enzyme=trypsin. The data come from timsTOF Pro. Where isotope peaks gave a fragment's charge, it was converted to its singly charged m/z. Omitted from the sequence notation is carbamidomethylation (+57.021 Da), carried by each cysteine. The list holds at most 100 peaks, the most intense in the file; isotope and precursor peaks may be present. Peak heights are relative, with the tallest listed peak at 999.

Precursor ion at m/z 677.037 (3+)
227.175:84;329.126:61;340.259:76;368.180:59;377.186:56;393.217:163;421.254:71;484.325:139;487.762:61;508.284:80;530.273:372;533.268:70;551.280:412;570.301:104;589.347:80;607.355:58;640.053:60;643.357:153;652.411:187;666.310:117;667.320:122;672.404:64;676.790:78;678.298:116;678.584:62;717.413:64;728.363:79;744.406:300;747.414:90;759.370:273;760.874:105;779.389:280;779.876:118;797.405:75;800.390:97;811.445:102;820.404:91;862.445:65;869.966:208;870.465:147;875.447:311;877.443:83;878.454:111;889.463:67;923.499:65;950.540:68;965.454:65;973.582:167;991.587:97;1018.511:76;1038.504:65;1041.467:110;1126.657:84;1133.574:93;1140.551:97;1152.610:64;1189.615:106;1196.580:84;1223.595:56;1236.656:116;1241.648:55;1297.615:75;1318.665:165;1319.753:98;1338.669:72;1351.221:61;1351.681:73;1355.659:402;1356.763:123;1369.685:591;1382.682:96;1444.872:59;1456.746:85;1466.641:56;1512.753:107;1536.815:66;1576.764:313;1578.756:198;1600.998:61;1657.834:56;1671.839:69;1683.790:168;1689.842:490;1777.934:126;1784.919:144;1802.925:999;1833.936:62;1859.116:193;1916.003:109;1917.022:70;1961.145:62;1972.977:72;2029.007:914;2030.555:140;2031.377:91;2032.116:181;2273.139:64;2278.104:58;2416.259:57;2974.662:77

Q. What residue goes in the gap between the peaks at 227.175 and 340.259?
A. Gap: 113.084 | Match: leucine or isoleucine (L/I) | Residue mass: 113.084

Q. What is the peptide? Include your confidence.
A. LILIGHSVGTYMTLHVM[Oxidation]K
Chance of being right: 99%

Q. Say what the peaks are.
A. 393.217 -> y3+ +VM[Oxidation]K | 530.273 -> y4+ +H | 643.357 -> y5+ +L | 744.406 -> y6+ +T | 875.447 -> y7+ +M | 1038.504 -> y8+ +Y | 1196.580 -> y10+ +GT | 1382.682 -> y12+ +SV | 1576.764 -> y14+ +GH | 1689.842 -> y15+ +I | 1802.925 -> y16+ +L | 1916.003 -> y17+ +I | 227.175 -> b2+ +LI | 340.259 -> b3+ +L | 991.587 -> b10+ | 811.445 -> y7-CH4SO+ | 1512.753 -> y14-CH4SO+ | 779.876 -> y14-H2O++ | 1671.839 -> y15-H2O+ | 1784.919 -> y16-H2O+ | 973.582 -> b10-H2O+ | 421.254 -> internal LIGH | 1917.022 -> y17+ iso1

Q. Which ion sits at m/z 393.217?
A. Ion y3+ is the peak at m/z 393.217: the last 3 residues (VMK), charge 1+.

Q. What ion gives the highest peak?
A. At m/z 1802.925: y16+, corresponding to the last 16 residues (LIGHSVGTYMTLHVMK), charge 1+.

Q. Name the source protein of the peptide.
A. Lipid droplet-associated hydrolase (Ldah, Q8BVA5), residues 134 to 151.